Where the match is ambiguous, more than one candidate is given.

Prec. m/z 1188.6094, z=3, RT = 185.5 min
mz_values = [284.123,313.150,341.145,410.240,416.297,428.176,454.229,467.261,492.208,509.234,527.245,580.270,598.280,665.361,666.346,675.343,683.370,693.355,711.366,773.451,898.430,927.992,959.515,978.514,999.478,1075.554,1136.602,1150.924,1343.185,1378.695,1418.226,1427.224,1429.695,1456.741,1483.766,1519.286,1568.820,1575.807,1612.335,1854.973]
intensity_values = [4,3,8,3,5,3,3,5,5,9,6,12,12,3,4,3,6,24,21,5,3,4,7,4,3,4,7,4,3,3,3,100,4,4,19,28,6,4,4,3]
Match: GGPESVALPASEQSQAVTPVKVEEVDADLEDLKR
Chance of being right: 90%
Modified residues: none; Formula: C152H251N41O57; Monoisotopic mass: 3562.8003 Da; Backbone bonds with an ion: 12 of 33; Precursor neutral mass: 3562.806 Da; Order not shown by the fragments: G1-E4, S11-V17, P19-D26, A27-D28, L29-D31, L32-R34
Labelled peaks:
y3 416.297
y6 773.451
y8 959.515
y16 1854.973
y16(2+) 927.992
y17(2+) 978.514
y24(2+) 1343.185
y25(2+) 1378.695
y26(2+) 1427.224
y27(2+) 1483.766
y28(2+) 1519.286
y29(2+) 1568.820
y30(2+) 1612.335
b4 341.145
b5 428.176
b6 527.245
b7 598.280
b8 711.366
y26-H2O(2+) 1418.226
b6-H2O 509.234
b7-H2O 580.270
b8-H2O 693.355
a4 313.150
a8 683.370
int. GPE 284.123

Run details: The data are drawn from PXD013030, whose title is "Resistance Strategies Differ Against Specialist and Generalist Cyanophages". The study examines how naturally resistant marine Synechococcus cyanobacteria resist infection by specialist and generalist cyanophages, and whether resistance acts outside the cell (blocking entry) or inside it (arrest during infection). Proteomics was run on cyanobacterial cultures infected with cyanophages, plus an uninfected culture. Experimental condition: organism: Synechococcus; treatment: uninfected. The digestion used trypsin. How were the spectra acquired? On Q Exactive, using HCD.